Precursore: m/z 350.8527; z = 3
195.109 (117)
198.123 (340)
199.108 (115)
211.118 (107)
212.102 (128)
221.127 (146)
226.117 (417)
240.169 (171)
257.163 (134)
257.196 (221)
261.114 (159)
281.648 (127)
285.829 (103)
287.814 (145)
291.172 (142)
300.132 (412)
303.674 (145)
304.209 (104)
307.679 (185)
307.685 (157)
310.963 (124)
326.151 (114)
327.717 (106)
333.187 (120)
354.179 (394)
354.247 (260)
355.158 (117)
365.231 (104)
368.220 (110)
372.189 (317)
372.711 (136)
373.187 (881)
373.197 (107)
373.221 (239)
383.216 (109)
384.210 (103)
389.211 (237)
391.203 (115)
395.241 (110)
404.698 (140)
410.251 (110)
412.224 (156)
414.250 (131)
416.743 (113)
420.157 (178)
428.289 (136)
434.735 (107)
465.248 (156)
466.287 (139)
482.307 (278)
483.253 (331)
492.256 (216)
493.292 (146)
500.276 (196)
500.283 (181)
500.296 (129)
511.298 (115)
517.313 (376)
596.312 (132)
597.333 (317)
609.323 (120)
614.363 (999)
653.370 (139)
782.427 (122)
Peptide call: M[+15.9949]AAFPKKQN
Estimated probability: 99%
PTMs: oxidation on M1
Formula: C46H75N13O13S
Error: +3.3 ppm
Matched intensity: 39%
Bond coverage: 5 of 8
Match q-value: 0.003
From protein: Cytochrome c oxidase subunit 7A2, mitochondrial (Cox7a2, P48771)
Observed mass: 1049.536 Da
Residues the ladder does not order: M1-A2, A3-F4, Q8-N9
Explained peaks:
261.11 → y2
389.21 → y3
195.11 → y3++
517.31 → y4
614.36 → y5
307.69 → y5++
416.74 → y7++
372.19 → y3-NH3
500.28 → y4-NH3
597.33 → y5-NH3
372.71 → y6-NH3++
226.12 → b3-CH4SO
373.19 → b4-CH4SO
373.22 → int(FPK)
482.31 → int(PKKQ)

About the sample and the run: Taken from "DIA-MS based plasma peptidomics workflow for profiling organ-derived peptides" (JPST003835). Species of origin: Mus musculus. Experimental condition: material: kidney; extract: endogenous peptide extract. The peptides were analyzed without enzymatic digestion. Measurements were performed with timsTOF HT as the instrument.